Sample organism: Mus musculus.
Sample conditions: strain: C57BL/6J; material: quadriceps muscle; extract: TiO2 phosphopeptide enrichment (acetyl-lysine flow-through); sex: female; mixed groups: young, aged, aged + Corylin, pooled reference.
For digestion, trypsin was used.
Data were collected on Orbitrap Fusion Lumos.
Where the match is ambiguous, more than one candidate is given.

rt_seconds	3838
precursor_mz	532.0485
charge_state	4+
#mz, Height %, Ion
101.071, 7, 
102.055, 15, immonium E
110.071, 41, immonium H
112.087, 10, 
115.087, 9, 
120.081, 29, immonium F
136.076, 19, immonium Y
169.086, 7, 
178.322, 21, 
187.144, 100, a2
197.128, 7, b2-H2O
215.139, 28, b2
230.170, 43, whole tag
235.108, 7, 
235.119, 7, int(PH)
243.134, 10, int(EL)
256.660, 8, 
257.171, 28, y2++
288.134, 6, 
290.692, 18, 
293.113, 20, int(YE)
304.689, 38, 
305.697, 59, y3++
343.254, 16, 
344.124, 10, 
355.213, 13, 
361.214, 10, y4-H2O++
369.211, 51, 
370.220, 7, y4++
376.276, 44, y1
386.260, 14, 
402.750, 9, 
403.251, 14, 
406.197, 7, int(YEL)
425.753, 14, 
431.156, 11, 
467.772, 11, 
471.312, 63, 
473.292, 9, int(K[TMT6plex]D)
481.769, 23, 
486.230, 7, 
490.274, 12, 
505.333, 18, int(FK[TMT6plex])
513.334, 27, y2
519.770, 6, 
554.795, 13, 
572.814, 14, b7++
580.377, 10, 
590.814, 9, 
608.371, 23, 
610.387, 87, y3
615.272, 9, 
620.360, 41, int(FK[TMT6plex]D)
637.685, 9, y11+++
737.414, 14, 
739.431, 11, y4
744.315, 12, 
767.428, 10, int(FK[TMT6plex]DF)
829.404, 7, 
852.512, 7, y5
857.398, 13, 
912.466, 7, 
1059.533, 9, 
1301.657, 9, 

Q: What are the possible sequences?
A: TIFK[TMT6plex]DFYELEPHK[TMT6plex]
Estimated confidence: very strong

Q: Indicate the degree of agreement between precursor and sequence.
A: The calculated m/z is 532.0488, so the error is -0.6 ppm.

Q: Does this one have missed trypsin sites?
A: 1, C-terminal to K4.

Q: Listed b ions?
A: b2 and b7.

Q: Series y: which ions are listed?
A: y1, y2, y3, y4, y5 and y11.